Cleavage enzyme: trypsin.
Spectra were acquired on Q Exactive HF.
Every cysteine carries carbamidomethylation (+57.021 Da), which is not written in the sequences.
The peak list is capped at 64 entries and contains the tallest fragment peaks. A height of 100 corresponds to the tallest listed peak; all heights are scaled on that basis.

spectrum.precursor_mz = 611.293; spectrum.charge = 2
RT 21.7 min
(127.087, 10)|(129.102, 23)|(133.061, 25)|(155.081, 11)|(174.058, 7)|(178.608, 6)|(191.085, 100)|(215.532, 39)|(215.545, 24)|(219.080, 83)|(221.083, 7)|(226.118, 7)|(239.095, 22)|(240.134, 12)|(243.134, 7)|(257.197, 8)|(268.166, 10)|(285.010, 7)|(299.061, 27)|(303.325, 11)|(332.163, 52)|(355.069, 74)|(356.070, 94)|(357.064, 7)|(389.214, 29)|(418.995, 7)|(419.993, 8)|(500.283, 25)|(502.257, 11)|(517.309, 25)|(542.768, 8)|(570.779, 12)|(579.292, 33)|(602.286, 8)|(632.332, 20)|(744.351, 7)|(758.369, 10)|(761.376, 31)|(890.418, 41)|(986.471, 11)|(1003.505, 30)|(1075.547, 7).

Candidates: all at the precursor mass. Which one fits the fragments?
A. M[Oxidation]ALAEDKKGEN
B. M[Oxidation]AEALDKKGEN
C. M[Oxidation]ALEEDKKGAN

Candidate C, M[Oxidation]ALEEDKKGAN. b and y ions matched: 6 for A, 4 for B and 10 for C.

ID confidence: 99%
What each peak is: 133.061 -> y1, 155.081 -> b2-CH4SO, 191.085 -> a2, 219.080 -> b2, 243.134 -> LE internal, 257.197 -> KK internal, 268.166 -> b3-CH4SO, 332.163 -> b3, 389.214 -> y4, 500.283 -> y5-NH3, 502.257 -> y9²⁺, 517.309 -> y5, 579.292 -> precursor-CH4SO²⁺, 602.286 -> precursor-H2O²⁺, 632.332 -> y6, 744.351 -> y7-NH3, 761.376 -> y7, 890.418 -> y8, 986.471 -> y9-NH3, 1003.505 -> y9